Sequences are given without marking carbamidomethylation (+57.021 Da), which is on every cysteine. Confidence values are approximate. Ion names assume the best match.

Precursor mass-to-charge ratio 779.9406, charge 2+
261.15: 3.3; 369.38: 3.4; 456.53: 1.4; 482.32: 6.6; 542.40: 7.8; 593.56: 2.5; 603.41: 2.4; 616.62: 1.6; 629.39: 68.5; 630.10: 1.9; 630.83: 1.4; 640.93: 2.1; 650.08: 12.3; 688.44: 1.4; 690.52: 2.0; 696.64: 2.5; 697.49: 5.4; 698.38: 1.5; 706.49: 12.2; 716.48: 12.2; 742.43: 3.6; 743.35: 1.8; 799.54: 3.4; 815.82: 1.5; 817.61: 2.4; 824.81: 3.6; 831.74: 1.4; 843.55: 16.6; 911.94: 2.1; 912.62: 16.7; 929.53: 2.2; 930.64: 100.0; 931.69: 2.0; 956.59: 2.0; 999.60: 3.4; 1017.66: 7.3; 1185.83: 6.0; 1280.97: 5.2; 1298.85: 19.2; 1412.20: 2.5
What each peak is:
- 261.15: y(2)
- 542.40: y(5)
- 603.41: b(6)
- 629.39: y(6)
- 716.48: b(7)
- 742.43: y(7)
- 743.35: y(7) iso1
- 799.54: b(8)-H2O
- 817.61: b(8)
- 843.55: y(8)
- 912.62: b(9)-H2O
- 930.64: b(9)
- 931.69: b(9) iso1
- 956.59: y(9)
- 999.60: b(10)-H2O
- 1017.66: b(10)
- 1185.83: b(12)
- 1298.85: b(13)
Candidate: LAGVDFLTISPALLE
Match confidence: 99%
Mods: none
Chemical formula: C73H119N15O22
Precursor mass error: +0.8 ppm
Matched intensity: 78%
Backbone bonds with an ion: 7 of 14
Protein: Transaldolase (tal1, O42700)
Location: 235-249
Protein's organism: Schizosaccharomyces pombe
Measured neutral mass: 1557.867 Da
Residues whose order the peaks leave open: L1-F6, P11-A12, L14-E15

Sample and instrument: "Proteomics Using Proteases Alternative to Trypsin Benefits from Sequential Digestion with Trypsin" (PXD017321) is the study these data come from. Sampled organism(s): Schizosaccharomyces pombe OY26. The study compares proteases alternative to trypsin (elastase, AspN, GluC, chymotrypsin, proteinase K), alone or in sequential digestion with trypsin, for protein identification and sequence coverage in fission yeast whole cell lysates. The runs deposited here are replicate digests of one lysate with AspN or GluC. Sample conditions: strain: oy26; material: whole cell lysate; extract: in-gel digest with GluC. Protein digestion was performed with Glu-C. Tandem mass spectra were obtained on LTQ Orbitrap Elite by means of CID fragmentation. Fragment masses are of low resolution, good to about 0.5 m/z.